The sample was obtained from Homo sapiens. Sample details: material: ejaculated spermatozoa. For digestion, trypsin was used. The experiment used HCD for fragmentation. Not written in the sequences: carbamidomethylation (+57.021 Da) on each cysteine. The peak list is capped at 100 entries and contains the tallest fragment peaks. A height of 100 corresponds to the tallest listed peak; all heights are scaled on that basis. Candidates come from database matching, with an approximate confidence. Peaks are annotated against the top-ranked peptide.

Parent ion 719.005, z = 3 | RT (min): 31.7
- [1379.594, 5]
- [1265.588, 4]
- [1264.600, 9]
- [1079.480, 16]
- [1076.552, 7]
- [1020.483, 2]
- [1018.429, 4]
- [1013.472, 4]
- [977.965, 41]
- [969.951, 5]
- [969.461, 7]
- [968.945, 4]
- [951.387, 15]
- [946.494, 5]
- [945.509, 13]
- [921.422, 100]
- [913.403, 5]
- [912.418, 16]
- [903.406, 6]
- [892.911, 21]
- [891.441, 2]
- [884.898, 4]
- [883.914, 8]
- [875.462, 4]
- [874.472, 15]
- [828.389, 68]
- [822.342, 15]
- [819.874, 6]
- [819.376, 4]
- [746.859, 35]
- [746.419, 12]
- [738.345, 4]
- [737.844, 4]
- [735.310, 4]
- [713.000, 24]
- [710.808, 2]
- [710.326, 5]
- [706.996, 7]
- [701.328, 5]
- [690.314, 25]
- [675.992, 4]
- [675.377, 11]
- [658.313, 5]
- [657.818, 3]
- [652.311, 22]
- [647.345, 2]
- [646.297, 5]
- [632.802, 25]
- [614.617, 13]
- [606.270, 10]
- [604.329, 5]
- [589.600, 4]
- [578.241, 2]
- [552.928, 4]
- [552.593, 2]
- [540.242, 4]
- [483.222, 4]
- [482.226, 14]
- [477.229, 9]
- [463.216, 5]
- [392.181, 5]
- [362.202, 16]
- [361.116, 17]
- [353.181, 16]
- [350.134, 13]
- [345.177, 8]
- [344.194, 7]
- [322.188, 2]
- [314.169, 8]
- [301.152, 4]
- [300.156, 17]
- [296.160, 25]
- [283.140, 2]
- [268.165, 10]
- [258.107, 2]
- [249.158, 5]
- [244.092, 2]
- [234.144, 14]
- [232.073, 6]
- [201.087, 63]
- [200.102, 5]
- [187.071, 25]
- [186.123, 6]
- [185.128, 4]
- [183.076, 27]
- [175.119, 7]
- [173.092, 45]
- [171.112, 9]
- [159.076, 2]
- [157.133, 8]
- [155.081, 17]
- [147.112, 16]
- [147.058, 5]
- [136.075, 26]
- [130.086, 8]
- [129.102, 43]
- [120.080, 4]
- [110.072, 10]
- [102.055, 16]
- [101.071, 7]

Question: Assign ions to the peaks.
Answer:
immonium Q: 101.071
a1: 102.055
y1-18: 129.102
y1-17: 130.086
immonium Y: 136.075
y1: 147.112
AL-28 internal: 157.133
GE-28 internal: 159.076
LG internal: 171.112
a2: 173.092
b2-18: 183.076
AL internal: 185.128
GK internal: 186.123
GE internal: 187.071
b2: 201.087
y2: 234.144
DQ internal: 244.092
b3-18: 296.160
LGE internal: 300.156
DGK internal: 301.152
b3: 314.169
y3-18: 344.194
y3-17: 345.177
GEY internal: 350.134
b4-18: 353.181
y3: 362.202
YLD internal: 392.181
LGEY internal: 463.216
y4: 477.229
b5-18: 482.226
y9^2+: 540.242
y5: 606.270
y16^3+: 614.617
y11^2+: 632.802
y17^3+: 652.311
y18^3+: 675.992
y12^2+: 690.314
precursor-18^3+: 713.000
y6: 735.310
y13-18^2+: 737.844
y13-17^2+: 738.345
y13^2+: 746.859
y14-18^2+: 819.376
y14-17^2+: 819.874
y7: 822.342
y14^2+: 828.389
y15-18^2+: 883.914
y15^2+: 892.911
y16-18^2+: 912.418
y16^2+: 921.422
y8: 951.387
y17^2+: 977.965
y18^2+: 1013.472
y9: 1079.480
y11: 1264.600

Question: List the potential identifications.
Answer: EALGEYLDGKKESEEDQSK [near certain]